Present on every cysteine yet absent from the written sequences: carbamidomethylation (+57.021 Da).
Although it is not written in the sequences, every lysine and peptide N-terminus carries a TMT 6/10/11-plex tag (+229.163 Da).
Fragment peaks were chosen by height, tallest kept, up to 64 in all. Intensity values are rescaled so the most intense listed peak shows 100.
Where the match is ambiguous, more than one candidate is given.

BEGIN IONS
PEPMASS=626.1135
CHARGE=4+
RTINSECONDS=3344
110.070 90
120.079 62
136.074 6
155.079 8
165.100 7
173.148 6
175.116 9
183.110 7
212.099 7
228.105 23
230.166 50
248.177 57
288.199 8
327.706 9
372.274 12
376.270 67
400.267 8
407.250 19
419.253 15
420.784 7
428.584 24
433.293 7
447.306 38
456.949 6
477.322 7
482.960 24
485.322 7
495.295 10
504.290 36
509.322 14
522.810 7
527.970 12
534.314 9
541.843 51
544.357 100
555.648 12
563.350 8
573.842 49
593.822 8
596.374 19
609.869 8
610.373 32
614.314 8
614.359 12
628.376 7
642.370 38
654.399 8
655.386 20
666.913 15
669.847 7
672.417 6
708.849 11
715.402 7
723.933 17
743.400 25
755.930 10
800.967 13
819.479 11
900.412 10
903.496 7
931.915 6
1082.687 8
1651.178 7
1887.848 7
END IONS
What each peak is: 110.070 = immonium H, 120.079 = immonium F, 230.166 = cleaved tag, 372.274 = a2, 376.270 = y1, 400.267 = b2, 428.584 = b7+++, 447.306 = y2, 504.290 = b9+++, 509.322 = b5++, 527.970 = b10+++, 544.357 = y3, 573.842 = b6++, 642.370 = b7++, 654.399 = y4-H2O, 655.386 = y4-NH3, 672.417 = y4, 755.930 = b9++, 819.479 = y5, 903.496 = y6-NH3, 1082.687 = b6-CH4SO
Best candidate: AVM(+15.99)KIEHLNATFQPAK [very likely, 90%]
Molecular formula: C105[13C]12H192N25[15N]3O29S; Calculated mass: 2500.4444 Da; Precursor mass error: -7.8 ppm; Cleavages seen: 11 of 15; Stretches of unproven order: A1-V2, M3-I5, L8-N9

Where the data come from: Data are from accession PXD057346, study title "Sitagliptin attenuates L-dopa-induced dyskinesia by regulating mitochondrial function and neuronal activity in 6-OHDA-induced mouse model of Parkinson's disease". Sample: Mus musculus. Recorded for this sample: run type: fraction series; material: striatum; mixed conditions: vehicle + L-dopa and sitagliptin + L-dopa; fraction: fraction 05. For digestion, trypsin was used. Instrument: Orbitrap Exploris 240, HCD.